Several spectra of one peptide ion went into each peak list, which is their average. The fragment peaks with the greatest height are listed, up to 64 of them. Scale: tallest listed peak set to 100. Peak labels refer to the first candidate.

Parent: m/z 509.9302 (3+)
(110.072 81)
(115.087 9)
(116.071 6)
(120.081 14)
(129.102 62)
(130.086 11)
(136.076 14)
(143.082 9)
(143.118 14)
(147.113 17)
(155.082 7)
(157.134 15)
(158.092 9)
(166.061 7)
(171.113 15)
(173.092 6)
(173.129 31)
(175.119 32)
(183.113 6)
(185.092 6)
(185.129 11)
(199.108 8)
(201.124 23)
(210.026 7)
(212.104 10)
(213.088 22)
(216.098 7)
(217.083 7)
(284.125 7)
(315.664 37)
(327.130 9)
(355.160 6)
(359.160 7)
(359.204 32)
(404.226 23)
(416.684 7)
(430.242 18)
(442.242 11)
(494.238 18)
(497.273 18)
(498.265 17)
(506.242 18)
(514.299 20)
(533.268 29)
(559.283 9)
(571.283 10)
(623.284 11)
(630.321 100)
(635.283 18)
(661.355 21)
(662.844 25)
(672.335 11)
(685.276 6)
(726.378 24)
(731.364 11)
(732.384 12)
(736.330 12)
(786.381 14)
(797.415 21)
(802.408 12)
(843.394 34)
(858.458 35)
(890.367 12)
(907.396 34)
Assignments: {"175.119": "y1", "404.226": "y3", "533.268": "y4", "630.321": "y5", "315.664": "y5++", "731.364": "y6", "802.408": "y7", "514.299": "b5", "726.378": "b7", "797.415": "b8", "498.265": "b10++", "158.092": "y1-NH3", "497.273": "b5-NH3", "284.125": "internal PDA", "327.130": "internal NPD", "355.160": "internal PEQ", "359.160": "internal EQT"}
Candidate: KGLTNPDATPEQTR 99%
Share of listed intensity explained: 32%
Bond coverage: 7 of 13
Organism: Escherichia coli
Order not shown by the fragments: K1-N5, P6-D7, Q12-T13

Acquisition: Sample from Escherichia coli. Fragmentation used: HCD.